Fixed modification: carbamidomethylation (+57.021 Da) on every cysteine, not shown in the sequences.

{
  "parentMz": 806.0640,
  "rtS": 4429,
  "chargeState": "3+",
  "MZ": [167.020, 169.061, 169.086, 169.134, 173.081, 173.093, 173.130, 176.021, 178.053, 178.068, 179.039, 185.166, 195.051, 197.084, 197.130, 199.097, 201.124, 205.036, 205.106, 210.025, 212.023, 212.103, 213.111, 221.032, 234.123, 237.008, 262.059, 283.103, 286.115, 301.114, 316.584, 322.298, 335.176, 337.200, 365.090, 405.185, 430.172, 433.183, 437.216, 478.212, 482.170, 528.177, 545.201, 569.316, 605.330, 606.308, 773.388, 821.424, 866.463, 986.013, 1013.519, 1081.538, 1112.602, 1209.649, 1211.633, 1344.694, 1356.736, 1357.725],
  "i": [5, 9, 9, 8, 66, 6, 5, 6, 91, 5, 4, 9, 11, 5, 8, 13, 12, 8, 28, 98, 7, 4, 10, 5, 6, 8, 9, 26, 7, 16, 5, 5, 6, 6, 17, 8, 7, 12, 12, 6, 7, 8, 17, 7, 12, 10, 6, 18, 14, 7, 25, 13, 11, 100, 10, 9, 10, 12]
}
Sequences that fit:
- EGNFDLVGNNFPVFFIRDGMK	90%
Chemical formula: C111H162N28O31S; Bond coverage: 9 of 20; Order taken from the database: E1-N3, F4-V7, G8-N10, F15-I16, R17-D18, G19-K21
Fragment ions: y10 1209.649; b3-H2O 283.103; y8 1013.519; y14^2+ 821.424; b5-H2O 545.201; b3 301.114; y7 866.463; y10^2+ 605.330; y4-NH3 433.183; y9 1112.602; y5 606.308; y11 1356.736; b2-H2O 169.061; b4-H2O 430.172; GNN internal 286.115; y3 335.176

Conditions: The biological material was derived from Arabidopsis thaliana. Experimental condition: strain: Col-0; material: seedlings; time: 2 weeks old. Digestion: trypsin. Acquisition details: instrument Q Exactive, fragmentation HCD.